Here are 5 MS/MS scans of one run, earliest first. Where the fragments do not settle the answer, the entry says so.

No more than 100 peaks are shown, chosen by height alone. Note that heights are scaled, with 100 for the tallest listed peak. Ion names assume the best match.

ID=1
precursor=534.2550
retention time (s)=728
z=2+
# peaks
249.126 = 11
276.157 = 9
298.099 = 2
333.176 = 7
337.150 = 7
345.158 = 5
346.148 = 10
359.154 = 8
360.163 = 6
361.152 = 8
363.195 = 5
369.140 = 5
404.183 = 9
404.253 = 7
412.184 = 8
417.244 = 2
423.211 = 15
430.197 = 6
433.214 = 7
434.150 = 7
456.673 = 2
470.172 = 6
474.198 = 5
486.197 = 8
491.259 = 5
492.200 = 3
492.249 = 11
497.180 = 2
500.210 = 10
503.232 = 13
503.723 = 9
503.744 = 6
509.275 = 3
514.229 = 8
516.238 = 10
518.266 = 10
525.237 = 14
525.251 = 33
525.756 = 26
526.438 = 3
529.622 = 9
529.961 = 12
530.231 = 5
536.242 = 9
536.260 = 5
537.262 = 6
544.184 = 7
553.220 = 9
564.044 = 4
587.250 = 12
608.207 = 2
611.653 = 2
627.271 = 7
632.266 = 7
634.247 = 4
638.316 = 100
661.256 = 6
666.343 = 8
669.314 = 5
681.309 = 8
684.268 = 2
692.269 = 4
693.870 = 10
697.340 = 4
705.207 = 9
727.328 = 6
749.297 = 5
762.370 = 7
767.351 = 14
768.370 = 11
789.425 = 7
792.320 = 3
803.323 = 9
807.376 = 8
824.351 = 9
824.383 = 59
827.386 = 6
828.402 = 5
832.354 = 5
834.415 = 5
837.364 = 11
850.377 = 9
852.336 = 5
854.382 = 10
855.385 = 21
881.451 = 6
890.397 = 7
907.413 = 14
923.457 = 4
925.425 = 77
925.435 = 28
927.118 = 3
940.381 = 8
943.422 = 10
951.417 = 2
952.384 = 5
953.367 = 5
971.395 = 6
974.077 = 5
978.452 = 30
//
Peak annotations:
276.157 y_2+
359.154 internal ATGE
404.183 y_7-NH3++
412.184 b_5-H2O+
430.197 b_5+
525.251 precursor-H2O++
525.756 precursor-H2O++ isotope
537.262 y_4+
627.271 b_7-H2O+
638.316 y_5+
767.351 y_6+
824.383 y_7+
907.413 y_8-H2O+
925.425 y_8+
978.452 y_9-H2O+
Plausible peptides: {"AATGETNFEK": "99%"}
Modified residues: none | Elemental formula: C45H70N12O18 | Calculated monoisotopic mass: 1066.4931 Da | Mass error: +2.2 ppm | Order taken from the database: N7-F8, E9-K10

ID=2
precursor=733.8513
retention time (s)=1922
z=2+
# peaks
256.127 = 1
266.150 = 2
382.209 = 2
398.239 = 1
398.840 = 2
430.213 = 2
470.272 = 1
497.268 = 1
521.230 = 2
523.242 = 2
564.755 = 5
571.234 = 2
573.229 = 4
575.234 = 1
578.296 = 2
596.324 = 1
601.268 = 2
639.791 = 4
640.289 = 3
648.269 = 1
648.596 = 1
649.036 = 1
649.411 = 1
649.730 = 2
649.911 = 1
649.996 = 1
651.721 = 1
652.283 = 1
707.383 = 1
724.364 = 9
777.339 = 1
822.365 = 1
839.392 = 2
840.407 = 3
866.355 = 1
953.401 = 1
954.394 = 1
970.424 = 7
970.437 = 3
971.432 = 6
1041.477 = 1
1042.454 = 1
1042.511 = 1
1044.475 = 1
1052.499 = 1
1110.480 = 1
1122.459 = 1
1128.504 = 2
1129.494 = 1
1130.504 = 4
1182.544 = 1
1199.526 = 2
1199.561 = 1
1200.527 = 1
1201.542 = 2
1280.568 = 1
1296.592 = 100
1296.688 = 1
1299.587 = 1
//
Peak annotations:
256.127 internal PAS
497.268 b_6+
521.230 y_8++
564.755 y_9++
578.296 y_4-NH3+
639.791 y_11-H2O++
640.289 y_11-H2O++ isotope
724.364 y_5+
822.365 y_6-NH3+
839.392 y_6+
953.401 y_7-NH3+
970.424 y_7+
971.432 y_7+ isotope
1041.477 y_8+
1110.480 y_9-H2O+
1128.504 y_9+
1199.526 y_10+
1200.527 y_10+ isotope
1296.592 y_11+
Plausible peptides: {"GIPASAMDEYKER": "99%"}
Modified residues: none | Elemental formula: C62H99N17O22S | Calculated monoisotopic mass: 1465.6871 Da | Mass error: +0.6 ppm | Order taken from the database: G1-I2, E9-R13

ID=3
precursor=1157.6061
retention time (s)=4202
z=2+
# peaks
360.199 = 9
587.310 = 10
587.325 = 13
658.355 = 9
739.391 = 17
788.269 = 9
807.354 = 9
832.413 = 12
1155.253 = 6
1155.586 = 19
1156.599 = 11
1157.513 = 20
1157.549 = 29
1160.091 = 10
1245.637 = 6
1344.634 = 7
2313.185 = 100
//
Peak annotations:
360.199 y_3+
587.325 y_5+
658.355 y_6+
739.391 b_7-NH3+
1344.634 b_13+
Plausible peptides: {"SQLNSLLMQSNAGIAQANIQGR": "60%"}

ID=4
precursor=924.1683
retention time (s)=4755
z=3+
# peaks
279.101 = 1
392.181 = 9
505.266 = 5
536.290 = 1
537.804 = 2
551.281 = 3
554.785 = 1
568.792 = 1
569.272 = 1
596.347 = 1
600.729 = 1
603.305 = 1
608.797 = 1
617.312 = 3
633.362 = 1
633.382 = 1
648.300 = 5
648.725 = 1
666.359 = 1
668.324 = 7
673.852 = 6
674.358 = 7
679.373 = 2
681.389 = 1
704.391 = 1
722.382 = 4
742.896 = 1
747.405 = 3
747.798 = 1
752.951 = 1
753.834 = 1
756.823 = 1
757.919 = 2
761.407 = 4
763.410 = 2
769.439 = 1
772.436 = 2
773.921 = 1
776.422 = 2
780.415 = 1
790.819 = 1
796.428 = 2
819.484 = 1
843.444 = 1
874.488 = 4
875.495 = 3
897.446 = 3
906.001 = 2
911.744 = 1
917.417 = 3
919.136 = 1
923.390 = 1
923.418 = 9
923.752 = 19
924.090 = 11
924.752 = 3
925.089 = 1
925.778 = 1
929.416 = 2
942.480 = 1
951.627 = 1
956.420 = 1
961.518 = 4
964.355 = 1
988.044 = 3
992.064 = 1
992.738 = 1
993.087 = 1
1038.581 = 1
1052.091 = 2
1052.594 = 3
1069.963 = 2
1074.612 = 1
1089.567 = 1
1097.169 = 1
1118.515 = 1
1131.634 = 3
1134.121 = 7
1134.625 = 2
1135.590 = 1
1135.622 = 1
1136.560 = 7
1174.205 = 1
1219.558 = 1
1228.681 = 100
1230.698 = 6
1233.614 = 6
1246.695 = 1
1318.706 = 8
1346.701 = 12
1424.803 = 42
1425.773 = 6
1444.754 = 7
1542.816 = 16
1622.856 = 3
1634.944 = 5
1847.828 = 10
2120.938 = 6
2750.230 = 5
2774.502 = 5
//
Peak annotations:
279.101 b_2+
392.181 b_3+
505.266 b_4+
537.804 y_10++
551.281 internal PNEPL
568.792 b_9++
608.797 b_10-NH3++
617.312 b_10++
668.324 b_5+
673.852 b_11++
674.358 b_11++ isotope
704.391 y_14-NH3++
722.382 b_12++
761.407 y_7+
763.410 b_13-NH3++
769.439 y_15++
796.428 b_6+
874.488 y_8+
875.495 y_8+ isotope
961.518 y_9+
988.044 y_19++
1052.091 y_20++
1052.594 y_20++ isotope
1074.612 y_10+
1131.634 y_11+
1136.560 b_9+
1228.681 y_12+
1233.614 b_10+
1246.695 y_23++
1318.706 a_11+
1346.701 b_11+
1424.803 y_14+
1542.816 b_13+
1622.856 b_14-NH3+
1634.944 y_16+
Plausible peptides: {"YDLLYKPNEPLPVPGLSLDGSILEK": "99%"}
Modified residues: none | Elemental formula: C129H204N28O39 | Calculated monoisotopic mass: 2769.4840 Da | Mass error: -0.4 ppm | Order taken from the database: Y1-D2, P7-E9, D19-K25

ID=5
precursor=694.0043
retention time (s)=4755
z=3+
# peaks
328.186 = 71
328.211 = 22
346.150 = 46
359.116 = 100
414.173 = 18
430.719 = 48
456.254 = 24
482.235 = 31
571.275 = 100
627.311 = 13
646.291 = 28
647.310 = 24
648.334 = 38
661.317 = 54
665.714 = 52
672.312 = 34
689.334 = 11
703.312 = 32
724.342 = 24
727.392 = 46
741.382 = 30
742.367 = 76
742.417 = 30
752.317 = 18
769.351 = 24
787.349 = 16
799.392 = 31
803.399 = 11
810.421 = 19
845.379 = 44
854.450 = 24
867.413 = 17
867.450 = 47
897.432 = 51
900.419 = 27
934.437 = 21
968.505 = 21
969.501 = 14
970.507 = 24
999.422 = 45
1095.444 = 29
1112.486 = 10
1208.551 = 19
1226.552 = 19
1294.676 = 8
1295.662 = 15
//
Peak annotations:
328.186 internal DVI
359.116 b_3+
571.275 b_5+
672.312 b_6+
724.342 y_6-NH3+
741.382 y_6+
769.351 b_7-H2O+
787.349 b_7+
803.399 y_14-NH3++
854.450 y_7+
968.505 y_8+
969.501 y_8+ isotope
999.422 b_9+
1208.551 b_11-H2O+
1226.552 b_11+
Plausible peptides: {"NEDVITDPDINLQSFFGR": "90%"}
Modified residues: none | Elemental formula: C91H138N24O32 | Calculated monoisotopic mass: 2078.9909 Da | Mass error: +0.1 ppm | Order taken from the database: N1-D3, V4-I5, P8-D9, Q13-R18

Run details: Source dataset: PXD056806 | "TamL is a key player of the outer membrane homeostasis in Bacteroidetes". Organism: Flavobacterium johnsoniae. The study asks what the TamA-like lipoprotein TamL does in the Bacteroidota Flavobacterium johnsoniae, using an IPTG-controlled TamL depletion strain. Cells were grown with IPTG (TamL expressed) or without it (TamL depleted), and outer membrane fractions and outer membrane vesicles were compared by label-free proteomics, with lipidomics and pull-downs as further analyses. Digestion was done with trypsin. Note that the instrument was timsTOF Pro.